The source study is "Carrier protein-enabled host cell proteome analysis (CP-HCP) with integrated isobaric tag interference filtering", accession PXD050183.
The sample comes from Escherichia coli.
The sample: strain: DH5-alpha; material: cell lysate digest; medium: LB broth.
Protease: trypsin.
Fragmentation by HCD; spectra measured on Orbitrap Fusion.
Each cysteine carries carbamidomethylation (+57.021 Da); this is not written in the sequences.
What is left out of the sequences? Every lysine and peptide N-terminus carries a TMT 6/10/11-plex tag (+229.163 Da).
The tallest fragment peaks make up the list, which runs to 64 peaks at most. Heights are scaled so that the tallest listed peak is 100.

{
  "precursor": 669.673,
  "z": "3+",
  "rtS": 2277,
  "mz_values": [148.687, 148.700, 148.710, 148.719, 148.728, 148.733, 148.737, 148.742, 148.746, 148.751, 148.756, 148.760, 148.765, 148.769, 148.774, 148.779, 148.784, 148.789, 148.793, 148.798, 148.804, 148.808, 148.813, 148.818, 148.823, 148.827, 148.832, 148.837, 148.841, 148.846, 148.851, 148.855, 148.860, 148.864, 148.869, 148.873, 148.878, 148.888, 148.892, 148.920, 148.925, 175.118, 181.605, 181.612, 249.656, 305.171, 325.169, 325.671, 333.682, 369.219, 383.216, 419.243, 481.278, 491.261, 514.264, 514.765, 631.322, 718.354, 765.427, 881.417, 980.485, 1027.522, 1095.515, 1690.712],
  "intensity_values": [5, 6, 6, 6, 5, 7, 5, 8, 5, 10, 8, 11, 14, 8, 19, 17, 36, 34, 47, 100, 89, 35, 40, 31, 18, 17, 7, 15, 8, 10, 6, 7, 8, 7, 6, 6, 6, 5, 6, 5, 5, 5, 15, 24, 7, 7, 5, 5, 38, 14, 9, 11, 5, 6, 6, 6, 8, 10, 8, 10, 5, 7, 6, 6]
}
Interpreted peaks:
| m/z | ion |
|---|---|
| 175.118 | y1 |
| 419.243 | y3 |
| 631.322 | y5 |
| 718.354 | y6 |
| 881.417 | y7 |
| 980.485 | y8 |
| 1095.515 | y9 |
| 481.278 | b2 |
| 305.171 | b3²⁺ |
| 333.682 | b4²⁺ |
| 765.427 | b5 |
| 383.216 | b5²⁺ |
| 1027.522 | b7 |
| 514.264 | b7²⁺ |
| 325.169 | b4-NH3²⁺ |
| 514.765 | b7²⁺ 13C |
Leading candidate: HNQGVFDVYSPDMLR (prob. 0.99)
Modifications: only the fixed ones | Formula: C86[13C]4H136N23[15N]O26S | Theoretical neutral mass: 2005.9883 Da | Intensity explained: 16% | Backbone bonds with an ion: 11 of 14 | From protein: PFL-like enzyme TdcE (tdcE, P42632) | Observed mass: 2005.997 Da | Residues the ladder does not order: H1-N2, P11-D12, M13-L14